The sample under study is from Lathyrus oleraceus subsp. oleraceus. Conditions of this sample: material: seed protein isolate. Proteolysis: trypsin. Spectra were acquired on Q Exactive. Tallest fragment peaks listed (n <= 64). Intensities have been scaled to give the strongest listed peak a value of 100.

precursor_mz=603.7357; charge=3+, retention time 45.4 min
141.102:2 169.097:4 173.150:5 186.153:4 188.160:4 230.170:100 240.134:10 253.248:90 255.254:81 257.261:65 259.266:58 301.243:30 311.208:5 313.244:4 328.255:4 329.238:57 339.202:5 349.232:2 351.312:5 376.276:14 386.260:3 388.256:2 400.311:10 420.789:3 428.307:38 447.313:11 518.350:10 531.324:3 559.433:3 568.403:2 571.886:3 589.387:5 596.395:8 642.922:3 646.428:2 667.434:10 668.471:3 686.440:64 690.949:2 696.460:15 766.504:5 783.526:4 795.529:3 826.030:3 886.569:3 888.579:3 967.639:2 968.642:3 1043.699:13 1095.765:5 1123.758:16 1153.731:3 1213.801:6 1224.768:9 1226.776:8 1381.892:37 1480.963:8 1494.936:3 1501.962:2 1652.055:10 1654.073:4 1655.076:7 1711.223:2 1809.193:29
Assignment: [TMT6plex]-VVPAAVK[TMT6plex]PAAAK[TMT6plex] [0.99]
Modifications: a TMT 6/10/11-plex tag on the N-terminus, a TMT 6/10/11-plex tag on K7 and a TMT 6/10/11-plex tag on K12
Molecular formula: C76[13C]12H152N17[15N]3O19
Calculated mass: 1808.1856 Da
Mass error: -0.2 ppm
Explained intensity: 55%
Neutral mass: 1808.185 Da
Labelled peaks: {"230.170": "intact tag", "240.134": "internal PAA", "301.243": "a1", "329.238": "b1", "339.202": "internal VPAA", "376.276": "y1", "400.311": "a2", "428.307": "b2", "447.313": "y2", "518.350": "y3", "568.403": "a4", "571.886": "y7 2+", "589.387": "y4", "596.395": "b4", "642.922": "y9 2+", "646.428": "b9 2+", "667.434": "b5", "686.440": "y5", "696.460": "internal PAAVK[TMT6plex]", "766.504": "b6", "1043.699": "y6", "1095.765": "a7", "1123.758": "b7", "1213.801": "y8", "1381.892": "y10", "1480.963": "y11", "1809.193": "precursor"}